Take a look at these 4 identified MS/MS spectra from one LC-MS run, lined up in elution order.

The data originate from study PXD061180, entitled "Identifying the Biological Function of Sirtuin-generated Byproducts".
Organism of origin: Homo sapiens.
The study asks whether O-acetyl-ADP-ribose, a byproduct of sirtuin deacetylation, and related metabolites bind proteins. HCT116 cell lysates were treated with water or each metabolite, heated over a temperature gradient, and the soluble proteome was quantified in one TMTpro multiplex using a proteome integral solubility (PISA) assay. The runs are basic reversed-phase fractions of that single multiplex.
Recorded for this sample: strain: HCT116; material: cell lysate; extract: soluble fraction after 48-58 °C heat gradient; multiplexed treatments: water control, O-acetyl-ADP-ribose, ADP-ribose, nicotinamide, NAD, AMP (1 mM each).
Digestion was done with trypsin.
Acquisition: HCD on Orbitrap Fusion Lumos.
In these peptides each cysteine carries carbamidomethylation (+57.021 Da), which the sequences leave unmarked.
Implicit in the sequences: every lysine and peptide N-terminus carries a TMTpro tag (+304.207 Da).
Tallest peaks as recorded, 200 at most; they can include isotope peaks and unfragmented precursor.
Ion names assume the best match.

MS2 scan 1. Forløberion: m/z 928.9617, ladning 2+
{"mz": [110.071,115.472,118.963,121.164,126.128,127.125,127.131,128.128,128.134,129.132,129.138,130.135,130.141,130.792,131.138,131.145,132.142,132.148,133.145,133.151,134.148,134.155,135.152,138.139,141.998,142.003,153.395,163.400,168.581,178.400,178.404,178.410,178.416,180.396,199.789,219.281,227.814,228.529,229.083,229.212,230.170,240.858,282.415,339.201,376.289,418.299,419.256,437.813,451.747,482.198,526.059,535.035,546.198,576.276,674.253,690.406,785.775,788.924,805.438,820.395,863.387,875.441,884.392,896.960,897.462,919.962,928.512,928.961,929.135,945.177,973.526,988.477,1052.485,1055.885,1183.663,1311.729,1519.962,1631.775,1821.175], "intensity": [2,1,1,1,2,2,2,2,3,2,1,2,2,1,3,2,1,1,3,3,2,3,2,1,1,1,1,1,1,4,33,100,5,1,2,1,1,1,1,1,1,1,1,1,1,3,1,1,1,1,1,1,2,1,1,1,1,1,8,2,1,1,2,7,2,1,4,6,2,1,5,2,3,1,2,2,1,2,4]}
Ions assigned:
m/z 110.071: imm. H
m/z 126.128: reporter ion
m/z 127.125: reporter ion
m/z 127.131: reporter ion
m/z 128.128: reporter ion
m/z 128.134: reporter ion
m/z 129.132: reporter ion
m/z 129.138: reporter ion
m/z 130.135: reporter ion
m/z 130.141: reporter ion
m/z 131.138: reporter ion
m/z 131.145: reporter ion
m/z 132.142: reporter ion
m/z 132.148: reporter ion
m/z 133.145: reporter ion
m/z 133.151: reporter ion
m/z 134.148: reporter ion
m/z 134.155: reporter ion
m/z 135.152: reporter ion
m/z 418.299: b_1
m/z 482.198: y_4-CH4SO
m/z 546.198: y_4
m/z 674.253: y_5
m/z 690.406: b_4
m/z 788.924: b_12^2
m/z 805.438: b_5
m/z 820.395: y_7-CH4SO
m/z 884.392: y_7
m/z 896.960: parent-CH4SO^2
m/z 897.462: parent-CH4SO^2 M+1
m/z 919.962: parent-H2O^2
m/z 928.961: parent^2
m/z 973.526: b_7
m/z 1052.485: y_9
m/z 1183.663: b_9
m/z 1311.729: b_10
Interpretation: LGQSDPAPLQHQM[Oxidation]D [probable]

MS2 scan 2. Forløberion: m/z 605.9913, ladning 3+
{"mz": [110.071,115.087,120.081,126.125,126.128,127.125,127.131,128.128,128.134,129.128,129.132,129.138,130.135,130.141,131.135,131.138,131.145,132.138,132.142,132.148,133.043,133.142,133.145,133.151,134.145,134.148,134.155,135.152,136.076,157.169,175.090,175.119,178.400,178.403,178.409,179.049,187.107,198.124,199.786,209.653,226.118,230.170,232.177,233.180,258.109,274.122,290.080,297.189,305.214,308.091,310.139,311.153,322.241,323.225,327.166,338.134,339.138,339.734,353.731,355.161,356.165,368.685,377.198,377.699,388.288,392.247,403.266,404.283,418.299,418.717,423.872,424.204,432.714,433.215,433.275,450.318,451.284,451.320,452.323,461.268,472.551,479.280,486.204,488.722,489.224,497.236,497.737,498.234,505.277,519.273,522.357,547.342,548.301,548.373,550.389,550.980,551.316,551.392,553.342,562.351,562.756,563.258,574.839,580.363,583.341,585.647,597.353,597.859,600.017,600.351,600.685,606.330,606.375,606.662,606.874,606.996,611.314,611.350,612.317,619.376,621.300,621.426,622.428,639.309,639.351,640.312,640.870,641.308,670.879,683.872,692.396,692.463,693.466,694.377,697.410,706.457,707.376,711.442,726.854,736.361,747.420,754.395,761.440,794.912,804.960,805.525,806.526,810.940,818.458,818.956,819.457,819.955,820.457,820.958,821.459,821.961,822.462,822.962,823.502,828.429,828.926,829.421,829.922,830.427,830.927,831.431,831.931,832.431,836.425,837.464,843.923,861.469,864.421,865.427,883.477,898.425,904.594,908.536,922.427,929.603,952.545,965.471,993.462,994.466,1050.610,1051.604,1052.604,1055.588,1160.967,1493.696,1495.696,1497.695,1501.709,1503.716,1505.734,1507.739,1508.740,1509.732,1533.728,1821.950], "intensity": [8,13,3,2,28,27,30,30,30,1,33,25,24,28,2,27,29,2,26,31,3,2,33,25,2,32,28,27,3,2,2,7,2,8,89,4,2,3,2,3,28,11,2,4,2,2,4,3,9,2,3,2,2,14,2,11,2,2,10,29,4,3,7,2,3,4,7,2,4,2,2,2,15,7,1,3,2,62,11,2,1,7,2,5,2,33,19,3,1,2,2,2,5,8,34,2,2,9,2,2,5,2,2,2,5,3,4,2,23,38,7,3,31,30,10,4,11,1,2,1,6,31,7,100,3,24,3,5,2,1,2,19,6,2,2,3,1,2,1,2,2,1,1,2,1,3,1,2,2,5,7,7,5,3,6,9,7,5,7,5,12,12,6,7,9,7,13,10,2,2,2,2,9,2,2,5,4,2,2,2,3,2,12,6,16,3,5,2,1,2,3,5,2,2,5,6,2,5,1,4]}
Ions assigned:
m/z 126.125: reporter ion
m/z 126.128: reporter ion
m/z 127.125: reporter ion
m/z 127.131: reporter ion
m/z 128.128: reporter ion
m/z 128.134: reporter ion
m/z 129.128: reporter ion
m/z 129.132: reporter ion
m/z 129.138: reporter ion
m/z 130.135: reporter ion
m/z 130.141: reporter ion
m/z 131.135: reporter ion
m/z 131.138: reporter ion
m/z 131.145: reporter ion
m/z 132.138: reporter ion
m/z 132.142: reporter ion
m/z 132.148: reporter ion
m/z 133.043: imm. C(cam)
m/z 133.142: reporter ion
m/z 133.145: reporter ion
m/z 133.151: reporter ion
m/z 134.145: reporter ion
m/z 134.148: reporter ion
m/z 134.155: reporter ion
m/z 135.152: reporter ion
m/z 274.122: MAA internal
m/z 305.214: cleaved tag
m/z 355.161: PQE internal
m/z 356.165: PQE internal M+1
m/z 392.247: b_1
m/z 451.284: a_2
m/z 451.320: y_1
m/z 452.323: y_1 M+1
m/z 461.268: b_2-H2O
m/z 479.280: b_2
m/z 486.204: PQEM internal
m/z 550.389: y_2
m/z 551.392: y_2 M+1
m/z 611.314: a_3
m/z 612.317: a_3 M+1
m/z 621.300: b_3-H2O
m/z 621.426: y_3
m/z 622.428: y_3 M+1
m/z 639.309: b_3
m/z 640.312: b_3 M+1
m/z 692.463: y_4
m/z 693.466: y_4 M+1
m/z 736.361: b_4
m/z 823.502: y_5
m/z 836.425: a_5
m/z 864.421: b_5
m/z 865.427: b_5 M+1
m/z 952.545: y_6
m/z 965.471: a_6
m/z 993.462: b_6
m/z 994.466: b_6 M+1
Interpretation: SSCPQEMAAVK [secure]

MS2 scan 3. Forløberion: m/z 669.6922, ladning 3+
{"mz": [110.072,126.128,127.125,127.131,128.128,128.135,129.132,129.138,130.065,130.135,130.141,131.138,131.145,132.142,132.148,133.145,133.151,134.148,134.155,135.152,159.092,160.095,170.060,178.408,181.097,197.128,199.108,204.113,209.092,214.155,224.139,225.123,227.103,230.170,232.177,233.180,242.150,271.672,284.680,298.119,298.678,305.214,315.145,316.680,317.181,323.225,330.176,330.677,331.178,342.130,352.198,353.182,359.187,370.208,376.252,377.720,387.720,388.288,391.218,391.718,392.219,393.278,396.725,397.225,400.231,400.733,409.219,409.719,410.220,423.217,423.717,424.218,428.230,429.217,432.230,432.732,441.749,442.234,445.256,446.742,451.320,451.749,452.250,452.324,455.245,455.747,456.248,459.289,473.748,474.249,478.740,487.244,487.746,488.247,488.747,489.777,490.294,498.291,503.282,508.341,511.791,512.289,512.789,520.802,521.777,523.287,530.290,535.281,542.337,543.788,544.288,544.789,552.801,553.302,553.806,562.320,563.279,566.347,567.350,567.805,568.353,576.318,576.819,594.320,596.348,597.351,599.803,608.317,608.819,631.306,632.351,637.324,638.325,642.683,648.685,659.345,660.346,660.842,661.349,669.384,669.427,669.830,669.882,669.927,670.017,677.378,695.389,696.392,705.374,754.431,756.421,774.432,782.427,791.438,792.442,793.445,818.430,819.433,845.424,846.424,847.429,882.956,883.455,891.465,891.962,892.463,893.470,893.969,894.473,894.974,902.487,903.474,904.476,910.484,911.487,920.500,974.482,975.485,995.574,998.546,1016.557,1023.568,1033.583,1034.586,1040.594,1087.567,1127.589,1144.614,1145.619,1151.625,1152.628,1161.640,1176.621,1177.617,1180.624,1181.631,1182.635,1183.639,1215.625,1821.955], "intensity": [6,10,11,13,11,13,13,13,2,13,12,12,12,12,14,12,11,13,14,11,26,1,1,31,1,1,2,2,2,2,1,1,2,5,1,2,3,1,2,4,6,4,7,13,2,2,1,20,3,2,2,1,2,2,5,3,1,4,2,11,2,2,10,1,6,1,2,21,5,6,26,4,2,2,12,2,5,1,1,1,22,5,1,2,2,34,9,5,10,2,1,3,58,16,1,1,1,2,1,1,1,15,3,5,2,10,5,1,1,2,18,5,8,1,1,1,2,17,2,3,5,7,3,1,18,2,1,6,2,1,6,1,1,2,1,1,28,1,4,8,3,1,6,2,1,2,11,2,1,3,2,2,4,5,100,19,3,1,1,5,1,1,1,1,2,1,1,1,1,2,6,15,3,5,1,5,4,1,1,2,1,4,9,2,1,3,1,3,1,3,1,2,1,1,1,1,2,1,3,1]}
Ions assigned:
m/z 110.072: imm. H
m/z 126.128: reporter ion
m/z 127.125: reporter ion
m/z 127.131: reporter ion
m/z 128.128: reporter ion
m/z 128.135: reporter ion
m/z 129.132: reporter ion
m/z 129.138: reporter ion
m/z 130.135: reporter ion
m/z 130.141: reporter ion
m/z 131.138: reporter ion
m/z 131.145: reporter ion
m/z 132.142: reporter ion
m/z 132.148: reporter ion
m/z 133.145: reporter ion
m/z 133.151: reporter ion
m/z 134.148: reporter ion
m/z 134.155: reporter ion
m/z 135.152: reporter ion
m/z 159.092: imm. W
m/z 160.095: imm. W M+1
m/z 199.108: PE-CO internal
m/z 209.092: PE-H2O internal
m/z 214.155: QL-CO internal
m/z 227.103: PE internal
m/z 242.150: QL internal
m/z 305.214: cleaved tag
m/z 315.145: WQ internal
m/z 330.677: b_3^2
m/z 331.178: b_3^2 M+1
m/z 342.130: PED internal
m/z 370.208: QLQ internal
m/z 376.252: b_1
m/z 387.720: y_4-H2O^2
m/z 396.725: y_4^2
m/z 397.225: y_4^2 M+1
m/z 423.717: b_4^2
m/z 424.218: b_4^2 M+1
m/z 428.230: WQL internal
m/z 451.320: y_1
m/z 451.749: y_5-H2O^2
m/z 452.250: y_5-H2O^2 M+1
m/z 452.324: y_1 M+1
m/z 459.289: b_2-CH4SO
m/z 478.740: b_5-H2O^2
m/z 487.746: b_5^2
m/z 488.247: b_5^2 M+1
m/z 488.747: b_5^2 M+2
m/z 523.287: b_2
m/z 535.281: b_6-H2O^2
m/z 544.288: b_6^2
m/z 544.789: b_6^2 M+1
m/z 566.347: y_2
m/z 567.350: y_2 M+1
m/z 596.348: b_3-CH4SO
m/z 597.351: b_3-CH4SO M+1
m/z 599.803: b_7-NH3^2
m/z 608.317: b_7^2
m/z 608.819: b_7^2 M+1
m/z 632.351: a_3
m/z 660.346: b_3
m/z 661.349: b_3 M+1
m/z 677.378: y_3-H2O
m/z 695.389: y_3
m/z 696.392: y_3 M+1
m/z 774.432: y_4-H2O
m/z 782.427: b_4-CH4SO
m/z 792.442: y_4
m/z 793.445: y_4 M+1
m/z 818.430: a_4
m/z 819.433: a_4 M+1
m/z 846.424: b_4
m/z 847.429: b_4 M+1
m/z 902.487: y_5-H2O
m/z 903.474: y_5-NH3
m/z 904.476: y_5-NH3 M+1
m/z 910.484: b_5-CH4SO
m/z 911.487: b_5-CH4SO M+1
m/z 920.500: y_5
m/z 974.482: b_5
m/z 975.485: b_5 M+1
m/z 1016.557: y_6-NH3
m/z 1023.568: b_6-CH4SO
m/z 1033.583: y_6
m/z 1034.586: y_6 M+1
m/z 1087.567: b_6
m/z 1144.614: y_7-NH3
m/z 1145.619: y_7-NH3 M+1
m/z 1151.625: b_7-CH4SO
m/z 1152.628: b_7-CH4SO M+1
m/z 1161.640: y_7
m/z 1215.625: b_7
Interpretation: AM[Oxidation]HWQLQPEDK [secure]

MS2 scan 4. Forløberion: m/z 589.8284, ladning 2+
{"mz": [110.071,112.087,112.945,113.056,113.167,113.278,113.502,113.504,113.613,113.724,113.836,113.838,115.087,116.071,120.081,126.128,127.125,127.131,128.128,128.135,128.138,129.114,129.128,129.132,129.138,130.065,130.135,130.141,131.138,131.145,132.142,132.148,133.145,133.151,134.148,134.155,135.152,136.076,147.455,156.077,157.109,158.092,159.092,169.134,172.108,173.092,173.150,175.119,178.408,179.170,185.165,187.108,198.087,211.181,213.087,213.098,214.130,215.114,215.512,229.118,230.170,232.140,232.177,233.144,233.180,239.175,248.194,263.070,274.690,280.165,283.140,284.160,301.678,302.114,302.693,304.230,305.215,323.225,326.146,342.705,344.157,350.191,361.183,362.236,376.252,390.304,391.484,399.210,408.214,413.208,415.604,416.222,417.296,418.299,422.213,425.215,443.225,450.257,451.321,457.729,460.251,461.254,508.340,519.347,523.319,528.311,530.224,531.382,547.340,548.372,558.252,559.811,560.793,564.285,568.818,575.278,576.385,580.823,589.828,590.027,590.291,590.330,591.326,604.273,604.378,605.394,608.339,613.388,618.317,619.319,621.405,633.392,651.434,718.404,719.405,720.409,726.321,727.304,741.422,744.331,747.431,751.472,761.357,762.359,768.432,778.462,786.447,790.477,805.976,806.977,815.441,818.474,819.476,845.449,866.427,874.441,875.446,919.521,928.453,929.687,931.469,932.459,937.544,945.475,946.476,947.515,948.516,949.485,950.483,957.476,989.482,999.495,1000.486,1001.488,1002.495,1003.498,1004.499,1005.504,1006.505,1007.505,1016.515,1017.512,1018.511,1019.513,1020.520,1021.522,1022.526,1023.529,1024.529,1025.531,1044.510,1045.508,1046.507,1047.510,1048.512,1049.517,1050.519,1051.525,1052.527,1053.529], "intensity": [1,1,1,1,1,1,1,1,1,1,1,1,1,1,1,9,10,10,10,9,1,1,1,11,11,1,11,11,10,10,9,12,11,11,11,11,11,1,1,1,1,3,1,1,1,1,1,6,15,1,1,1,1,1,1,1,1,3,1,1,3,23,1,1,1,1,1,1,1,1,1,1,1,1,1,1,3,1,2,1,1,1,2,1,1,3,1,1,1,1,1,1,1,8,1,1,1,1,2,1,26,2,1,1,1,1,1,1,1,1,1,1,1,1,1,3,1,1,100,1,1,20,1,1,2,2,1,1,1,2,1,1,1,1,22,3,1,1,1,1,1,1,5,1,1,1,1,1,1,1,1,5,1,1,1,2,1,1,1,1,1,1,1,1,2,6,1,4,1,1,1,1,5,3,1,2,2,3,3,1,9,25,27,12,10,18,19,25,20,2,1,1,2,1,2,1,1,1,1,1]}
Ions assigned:
m/z 112.087: imm. R-NH3
m/z 126.128: reporter ion
m/z 127.125: reporter ion
m/z 127.131: reporter ion
m/z 128.128: reporter ion
m/z 128.135: reporter ion
m/z 128.138: reporter ion
m/z 129.114: imm. R
m/z 129.128: reporter ion
m/z 129.132: reporter ion
m/z 129.138: reporter ion
m/z 130.135: reporter ion
m/z 130.141: reporter ion
m/z 131.138: reporter ion
m/z 131.145: reporter ion
m/z 132.142: reporter ion
m/z 132.148: reporter ion
m/z 133.145: reporter ion
m/z 133.151: reporter ion
m/z 134.148: reporter ion
m/z 134.155: reporter ion
m/z 135.152: reporter ion
m/z 157.109: y_1-H2O
m/z 158.092: y_1-NH3
m/z 159.092: imm. W
m/z 175.119: y_1
m/z 214.130: y_2-H2O
m/z 215.114: y_2-NH3
m/z 232.140: y_2
m/z 233.144: y_2 M+1
m/z 305.215: cleaved tag
m/z 344.157: y_3-NH3
m/z 361.183: y_3
m/z 390.304: a_1
m/z 418.299: b_1
m/z 443.225: y_4-NH3
m/z 460.251: y_4
m/z 461.254: y_4 M+1
m/z 530.224: WDVE internal
m/z 558.252: y_5-NH3
m/z 575.278: y_5
m/z 576.385: a_2
m/z 580.823: parent-H2O^2
m/z 589.828: parent^2
m/z 590.330: parent^2 M+1
m/z 604.378: b_2
m/z 719.405: b_3
m/z 720.409: b_3 M+1
m/z 744.331: y_6-NH3
m/z 761.357: y_6
m/z 762.359: y_6 M+1
m/z 790.477: a_4
m/z 818.474: b_4
m/z 819.476: b_4 M+1
m/z 919.521: a_5
m/z 947.515: b_5
m/z 948.516: b_5 M+1
Interpretation: LWDVEGR [secure]